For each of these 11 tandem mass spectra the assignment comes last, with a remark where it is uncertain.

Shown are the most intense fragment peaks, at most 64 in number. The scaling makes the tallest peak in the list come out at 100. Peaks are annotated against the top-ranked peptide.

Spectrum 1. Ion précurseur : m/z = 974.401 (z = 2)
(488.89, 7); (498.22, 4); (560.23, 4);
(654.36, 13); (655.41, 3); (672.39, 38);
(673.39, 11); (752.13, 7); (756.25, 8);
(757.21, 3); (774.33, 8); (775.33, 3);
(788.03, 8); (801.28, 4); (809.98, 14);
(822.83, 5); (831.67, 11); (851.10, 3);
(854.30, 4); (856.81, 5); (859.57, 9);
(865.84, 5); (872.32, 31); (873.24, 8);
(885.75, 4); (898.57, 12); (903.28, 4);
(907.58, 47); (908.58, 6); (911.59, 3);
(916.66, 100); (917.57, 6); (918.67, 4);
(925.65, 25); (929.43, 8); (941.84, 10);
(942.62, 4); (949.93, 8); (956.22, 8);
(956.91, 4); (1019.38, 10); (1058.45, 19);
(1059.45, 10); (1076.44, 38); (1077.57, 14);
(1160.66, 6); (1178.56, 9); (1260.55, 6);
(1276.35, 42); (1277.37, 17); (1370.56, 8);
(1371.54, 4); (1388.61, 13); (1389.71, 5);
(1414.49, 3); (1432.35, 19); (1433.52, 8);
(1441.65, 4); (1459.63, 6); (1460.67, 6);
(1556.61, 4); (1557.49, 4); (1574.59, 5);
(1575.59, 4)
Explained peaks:
498.22 b4-H2O
560.23 y5
654.36 b5-H2O
672.39 b5
673.39 b5 isotope
774.33 y8-H3PO4
788.03 b13++
809.98 y13++
854.30 y8-H2O
859.57 y14++
865.84 b15-H3PO4++
872.32 y8
873.24 y8 isotope
925.65 prec-H3PO4++
929.43 b7
1019.38 y9
1058.45 b8-H2O
1076.44 b8
1077.57 b8 isotope
1178.56 y11-H3PO4
1260.55 b10
1276.35 y11
1277.37 y11 isotope
1370.56 b11-H2O
1388.61 b11
1389.71 b11 isotope
1414.49 y12-H2O
1441.65 b12-H2O
1459.63 b12
1460.67 b12 isotope
1556.61 b13-H2O
1574.59 b13
1575.59 b13 isotope
Putative peptide: ETVWRPC[Carbamidomethyl]FPSQADSS[Phospho]T (about even); or ETVWRPC[Carbamidomethyl]FPSQADS[Phospho]ST (about even); or ETVWRPC[Carbamidomethyl]FPSQADSST[Phospho] (less likely)
These differ only in where the modification sits.

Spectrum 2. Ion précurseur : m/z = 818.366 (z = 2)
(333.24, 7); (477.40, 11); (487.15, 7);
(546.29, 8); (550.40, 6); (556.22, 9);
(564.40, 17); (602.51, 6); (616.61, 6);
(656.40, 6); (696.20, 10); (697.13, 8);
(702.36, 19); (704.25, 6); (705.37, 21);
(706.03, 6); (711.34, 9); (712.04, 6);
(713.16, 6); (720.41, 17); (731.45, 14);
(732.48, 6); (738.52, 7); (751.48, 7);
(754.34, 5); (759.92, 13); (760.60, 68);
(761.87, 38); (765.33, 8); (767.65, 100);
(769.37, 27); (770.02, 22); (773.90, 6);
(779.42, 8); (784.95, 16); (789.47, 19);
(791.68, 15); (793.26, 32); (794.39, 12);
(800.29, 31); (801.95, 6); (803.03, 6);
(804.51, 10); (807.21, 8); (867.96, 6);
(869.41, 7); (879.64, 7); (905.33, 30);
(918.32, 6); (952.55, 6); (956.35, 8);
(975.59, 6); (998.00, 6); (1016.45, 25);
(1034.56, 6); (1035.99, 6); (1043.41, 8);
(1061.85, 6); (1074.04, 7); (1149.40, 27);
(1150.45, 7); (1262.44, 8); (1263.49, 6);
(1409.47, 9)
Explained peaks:
333.24 y3
477.40 y5
546.29 y6-H2O
564.40 y6
602.51 b5
656.40 y13-H3PO4++
705.37 y13++
720.41 y8-H2O
731.45 b6
732.48 b6 isotope
738.52 y8
761.87 y14++
769.37 prec-H3PO4++
905.33 y9
1016.45 y10-H2O
1034.56 y10
1149.40 y11
1150.45 y11 isotope
1262.44 y12
1263.49 y12 isotope
1409.47 y13
Putative peptide: ILFLDES[Phospho]SSSGSASR (about even); or ILFLDESS[Phospho]SSGSASR (less likely); or ILFLDESSS[Phospho]SGSASR (less likely)
These differ only in where the modification sits.

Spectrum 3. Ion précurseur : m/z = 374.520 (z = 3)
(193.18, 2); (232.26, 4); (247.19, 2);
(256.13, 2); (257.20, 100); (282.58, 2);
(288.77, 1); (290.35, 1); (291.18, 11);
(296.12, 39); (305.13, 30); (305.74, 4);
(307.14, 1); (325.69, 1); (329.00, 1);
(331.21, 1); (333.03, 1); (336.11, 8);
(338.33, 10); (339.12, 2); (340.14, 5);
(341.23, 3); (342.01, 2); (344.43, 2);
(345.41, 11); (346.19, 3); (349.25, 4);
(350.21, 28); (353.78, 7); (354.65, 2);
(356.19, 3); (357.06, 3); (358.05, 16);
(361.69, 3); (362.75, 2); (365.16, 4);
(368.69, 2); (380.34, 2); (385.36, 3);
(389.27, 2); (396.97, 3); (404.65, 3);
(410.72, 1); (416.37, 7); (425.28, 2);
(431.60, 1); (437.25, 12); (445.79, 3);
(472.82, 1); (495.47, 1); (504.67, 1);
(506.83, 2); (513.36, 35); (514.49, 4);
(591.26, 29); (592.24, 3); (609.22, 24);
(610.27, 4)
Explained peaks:
232.26 y2
257.20 y5++
296.12 b5-H2O++
305.13 b5++
345.41 y3
349.25 y7++
353.78 b6++
396.97 b8-H3PO4++
416.37 y4
445.79 b8++
513.36 y5
514.49 y5 isotope
591.26 b5-H2O
592.24 b5-H2O isotope
609.22 b5
610.27 b5 isotope
Putative peptide: TRS[Phospho]PSPALGR (more likely than not); or T[Phospho]RSPSPALGR (less likely)
These differ only in where the modification sits.

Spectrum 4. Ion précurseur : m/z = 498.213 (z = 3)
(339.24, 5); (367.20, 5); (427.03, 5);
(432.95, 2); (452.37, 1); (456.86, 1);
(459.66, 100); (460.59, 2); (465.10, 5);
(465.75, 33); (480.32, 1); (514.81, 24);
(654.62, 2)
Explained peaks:
339.24 y5++
367.20 b4-H3PO4
465.10 b4
465.75 prec-H3PO4+++
514.81 y8++
Putative peptide: AIS[Phospho]LPSS[Phospho]PQNYR (more likely than not); or AIS[Phospho]LPS[Phospho]SPQNYR (less likely)
These differ only in where the modification sits.

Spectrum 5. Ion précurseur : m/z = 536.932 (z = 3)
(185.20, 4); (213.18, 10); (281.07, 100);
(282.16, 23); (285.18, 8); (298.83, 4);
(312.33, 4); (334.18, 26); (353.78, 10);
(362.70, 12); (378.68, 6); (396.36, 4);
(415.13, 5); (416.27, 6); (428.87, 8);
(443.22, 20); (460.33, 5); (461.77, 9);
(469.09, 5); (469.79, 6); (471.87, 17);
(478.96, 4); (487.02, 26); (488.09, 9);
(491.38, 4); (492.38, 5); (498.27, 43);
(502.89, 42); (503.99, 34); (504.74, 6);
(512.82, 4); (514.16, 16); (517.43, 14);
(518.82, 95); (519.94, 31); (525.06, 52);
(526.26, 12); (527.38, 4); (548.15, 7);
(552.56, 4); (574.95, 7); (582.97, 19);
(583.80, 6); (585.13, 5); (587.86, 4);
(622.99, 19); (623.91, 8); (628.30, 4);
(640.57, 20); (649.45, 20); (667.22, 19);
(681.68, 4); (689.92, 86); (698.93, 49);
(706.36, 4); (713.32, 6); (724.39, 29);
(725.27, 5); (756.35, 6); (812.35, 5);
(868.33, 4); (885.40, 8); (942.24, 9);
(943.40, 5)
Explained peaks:
185.20 a2
213.18 b2
285.18 y5-H3PO4++
312.33 b3
334.18 y5++
362.70 y6++
443.22 b4 or b8++
469.09 y3
471.87 b9++
491.38 y8++
514.16 b5
548.15 y9++
628.30 b6
649.45 y11++
667.22 y5
689.92 y12-H2O++
698.93 y12++
706.36 y6-H2O
724.39 y6
725.27 y6 isotope
756.35 b7
885.40 b8
942.24 b9
943.40 b9 isotope
Putative peptide: IVVMANQEGPTIT[Phospho]R (more likely than not); or IVVMANQEGPT[Phospho]ITR (less likely)
These differ only in where the modification sits.

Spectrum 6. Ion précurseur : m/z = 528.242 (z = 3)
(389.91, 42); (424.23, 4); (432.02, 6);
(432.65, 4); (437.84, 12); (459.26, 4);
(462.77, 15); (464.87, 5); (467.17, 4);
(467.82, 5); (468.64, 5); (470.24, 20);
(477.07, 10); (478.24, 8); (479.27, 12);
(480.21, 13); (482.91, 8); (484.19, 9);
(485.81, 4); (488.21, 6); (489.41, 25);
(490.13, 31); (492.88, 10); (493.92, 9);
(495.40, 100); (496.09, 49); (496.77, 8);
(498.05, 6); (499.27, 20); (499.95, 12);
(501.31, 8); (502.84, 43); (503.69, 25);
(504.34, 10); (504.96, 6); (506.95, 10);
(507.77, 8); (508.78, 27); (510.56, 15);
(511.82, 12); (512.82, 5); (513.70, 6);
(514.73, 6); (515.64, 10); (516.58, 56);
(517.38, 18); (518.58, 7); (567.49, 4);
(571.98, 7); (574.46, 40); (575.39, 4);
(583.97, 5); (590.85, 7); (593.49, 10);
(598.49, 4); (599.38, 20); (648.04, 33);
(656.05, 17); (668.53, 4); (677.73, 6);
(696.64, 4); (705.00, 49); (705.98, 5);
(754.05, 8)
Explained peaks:
389.91 y6++
495.40 prec-H3PO4+++
516.58 y8++
574.46 y9++
648.04 y10++
705.00 y11++ or b12++
Putative peptide: SSNFDSS[Phospho]PPRRPR (highly likely); or SSNFDS[Phospho]SPPRRPR (less likely)
These differ only in where the modification sits.
Molecular formula: C62H100N23O24P

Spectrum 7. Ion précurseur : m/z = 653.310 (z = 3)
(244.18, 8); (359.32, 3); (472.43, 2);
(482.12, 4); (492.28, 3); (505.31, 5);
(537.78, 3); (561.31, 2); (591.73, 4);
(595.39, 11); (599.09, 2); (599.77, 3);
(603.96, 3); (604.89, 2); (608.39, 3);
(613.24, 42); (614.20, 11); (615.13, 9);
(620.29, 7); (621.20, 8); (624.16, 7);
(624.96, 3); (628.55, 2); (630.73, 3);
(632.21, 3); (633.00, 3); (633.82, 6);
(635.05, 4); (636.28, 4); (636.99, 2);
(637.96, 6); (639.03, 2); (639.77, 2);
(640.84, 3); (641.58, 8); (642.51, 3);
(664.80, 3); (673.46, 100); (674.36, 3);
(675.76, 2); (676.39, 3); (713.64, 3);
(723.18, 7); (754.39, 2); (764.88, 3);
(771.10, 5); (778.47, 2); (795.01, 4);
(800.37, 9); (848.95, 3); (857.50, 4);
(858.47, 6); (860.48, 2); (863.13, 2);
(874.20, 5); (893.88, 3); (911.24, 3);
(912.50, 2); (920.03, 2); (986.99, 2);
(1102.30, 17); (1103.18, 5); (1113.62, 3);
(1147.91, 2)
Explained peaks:
244.18 y2
359.32 y3
472.43 y4
537.78 y9++
595.39 b6-H2O
613.24 b6
614.20 b6 isotope
673.46 y12++
800.37 b15++
857.50 b17-H3PO4++
Putative peptide: LELSAVPSSYS[Phospho]SGQLDPK (about even); or LELSAVPSSYSS[Phospho]GQLDPK (about even)
These differ only in where the modification sits.

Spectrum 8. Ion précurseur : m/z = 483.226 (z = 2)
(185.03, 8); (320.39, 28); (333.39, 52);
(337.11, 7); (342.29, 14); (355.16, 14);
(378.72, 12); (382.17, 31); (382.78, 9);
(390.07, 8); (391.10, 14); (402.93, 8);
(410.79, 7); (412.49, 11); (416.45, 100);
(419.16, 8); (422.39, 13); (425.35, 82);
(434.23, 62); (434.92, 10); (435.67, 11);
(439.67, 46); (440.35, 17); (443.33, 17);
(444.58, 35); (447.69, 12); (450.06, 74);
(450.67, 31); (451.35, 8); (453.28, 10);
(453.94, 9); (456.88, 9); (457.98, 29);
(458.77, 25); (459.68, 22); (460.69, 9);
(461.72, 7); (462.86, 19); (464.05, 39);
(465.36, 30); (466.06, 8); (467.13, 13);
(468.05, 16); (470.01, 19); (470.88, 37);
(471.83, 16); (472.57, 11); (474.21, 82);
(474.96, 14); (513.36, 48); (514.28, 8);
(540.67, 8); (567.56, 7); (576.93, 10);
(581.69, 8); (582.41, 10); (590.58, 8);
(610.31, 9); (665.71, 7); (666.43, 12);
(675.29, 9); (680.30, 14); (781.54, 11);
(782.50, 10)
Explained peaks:
185.03 b2
355.16 b4-H3PO4
416.45 y3
434.23 prec-H3PO4++
439.67 y7++
453.28 b4
474.21 prec-H2O++
513.36 y4
514.28 y4 isotope
582.41 y5-H3PO4
680.30 y5
781.54 y6
Putative peptide: SPTS[Phospho]PQLR (highly likely)
Molecular formula: C37H65N12O16P | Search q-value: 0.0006

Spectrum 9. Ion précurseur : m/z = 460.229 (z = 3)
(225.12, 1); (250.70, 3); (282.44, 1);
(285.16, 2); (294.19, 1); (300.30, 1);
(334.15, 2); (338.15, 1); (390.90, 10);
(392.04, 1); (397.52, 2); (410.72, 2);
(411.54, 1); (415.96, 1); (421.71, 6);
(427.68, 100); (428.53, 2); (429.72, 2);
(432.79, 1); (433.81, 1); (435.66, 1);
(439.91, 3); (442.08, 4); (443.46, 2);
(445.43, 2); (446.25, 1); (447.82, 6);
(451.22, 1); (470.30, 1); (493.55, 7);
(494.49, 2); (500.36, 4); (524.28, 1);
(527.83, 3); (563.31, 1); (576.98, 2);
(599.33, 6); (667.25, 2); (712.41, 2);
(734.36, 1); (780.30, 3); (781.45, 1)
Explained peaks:
250.70 y4++
334.15 y5++
390.90 y6++
427.68 prec-H3PO4+++
439.91 b9-H3PO4++
500.36 y4
576.98 y11-H3PO4++
599.33 b6
667.25 y5
712.41 b7
780.30 y6
781.45 b8-H3PO4
Putative peptide: KGGNIELS[Phospho]PVER (highly likely)
Molecular formula: C55H96N17O22P | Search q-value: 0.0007

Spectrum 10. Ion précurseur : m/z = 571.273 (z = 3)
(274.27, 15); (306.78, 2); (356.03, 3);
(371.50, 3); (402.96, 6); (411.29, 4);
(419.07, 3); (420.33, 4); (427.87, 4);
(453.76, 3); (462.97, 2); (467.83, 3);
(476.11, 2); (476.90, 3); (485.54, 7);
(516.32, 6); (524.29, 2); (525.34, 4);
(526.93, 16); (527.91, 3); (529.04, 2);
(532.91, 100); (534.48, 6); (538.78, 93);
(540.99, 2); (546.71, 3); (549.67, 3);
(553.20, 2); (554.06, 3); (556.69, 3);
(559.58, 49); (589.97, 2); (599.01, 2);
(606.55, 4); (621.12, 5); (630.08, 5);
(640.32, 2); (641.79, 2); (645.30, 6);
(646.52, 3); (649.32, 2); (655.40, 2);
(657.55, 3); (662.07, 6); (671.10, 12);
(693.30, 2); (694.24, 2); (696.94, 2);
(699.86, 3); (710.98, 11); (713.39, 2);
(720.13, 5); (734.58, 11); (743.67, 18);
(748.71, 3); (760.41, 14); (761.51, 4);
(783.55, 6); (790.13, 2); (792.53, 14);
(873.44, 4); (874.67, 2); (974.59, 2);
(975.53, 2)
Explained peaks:
274.27 y2
427.87 b8-H3PO4++
476.90 b8++
516.32 y4
538.78 prec-H3PO4+++
549.67 b10-H3PO4++
640.32 b6-H3PO4
645.30 y5
671.10 b12-H3PO4++
699.86 y12-H3PO4++
710.98 b12-H2O++
743.67 y13-H3PO4++
760.41 y6
761.51 y6 isotope
792.53 y13++
873.44 y7
974.59 y8
Putative peptide: KSAS[Phospho]FHTLDELEVR (highly likely)
Molecular formula: C71H115N20O27P | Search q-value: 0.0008

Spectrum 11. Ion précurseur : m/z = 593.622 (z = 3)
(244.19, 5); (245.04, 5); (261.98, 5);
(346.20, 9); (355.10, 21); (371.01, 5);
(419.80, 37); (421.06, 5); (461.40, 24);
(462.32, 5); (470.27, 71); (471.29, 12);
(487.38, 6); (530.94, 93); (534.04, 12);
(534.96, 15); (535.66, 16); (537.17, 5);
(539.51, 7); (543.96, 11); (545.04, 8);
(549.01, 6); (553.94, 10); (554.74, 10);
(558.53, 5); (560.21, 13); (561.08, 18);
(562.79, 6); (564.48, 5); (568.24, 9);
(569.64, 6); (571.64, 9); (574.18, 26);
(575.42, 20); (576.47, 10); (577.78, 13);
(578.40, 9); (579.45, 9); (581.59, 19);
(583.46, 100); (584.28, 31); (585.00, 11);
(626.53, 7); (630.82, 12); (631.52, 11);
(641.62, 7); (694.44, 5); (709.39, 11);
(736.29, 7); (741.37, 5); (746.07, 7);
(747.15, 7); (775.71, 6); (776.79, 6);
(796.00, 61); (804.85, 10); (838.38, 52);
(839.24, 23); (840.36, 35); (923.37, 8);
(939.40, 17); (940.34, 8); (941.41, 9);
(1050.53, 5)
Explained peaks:
261.98 y2
419.80 y7++
470.27 y8++
535.66 y9++
561.08 prec-H3PO4+++
568.24 a6
574.18 y5
578.40 b6-H2O
583.46 y10-H2O++
709.39 b7
741.37 y6
796.00 y14-H2O++
804.85 y14++
838.38 y7
839.24 y7 isotope
840.36 y15++ or b8
923.37 b9-H2O
939.40 y8
940.34 y8 isotope
941.41 b9
Putative peptide: VAPTQVLMTPS[Phospho]SPQSR (more likely than not); or VAPTQVLMTPSS[Phospho]PQSR (less likely)
These differ only in where the modification sits.

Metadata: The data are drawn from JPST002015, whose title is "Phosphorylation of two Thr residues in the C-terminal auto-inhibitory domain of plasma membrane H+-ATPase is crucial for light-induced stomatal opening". Sample origin: Arabidopsis thaliana. The study asks how blue light activates the plasma membrane H+-ATPase in Arabidopsis guard cells. Guard cell protoplasts pre-illuminated with red light were given a blue light pulse and sampled before and at timepoints after the pulse for phosphoproteome analysis. Site-directed mutants of AHA1 phosphosites were used to test function. Proteins were subjected to digestion with trypsin. Mass spectrometer: LTQ Orbitrap. Low-resolution MS/MS; allow 0.5 m/z on fragment masses.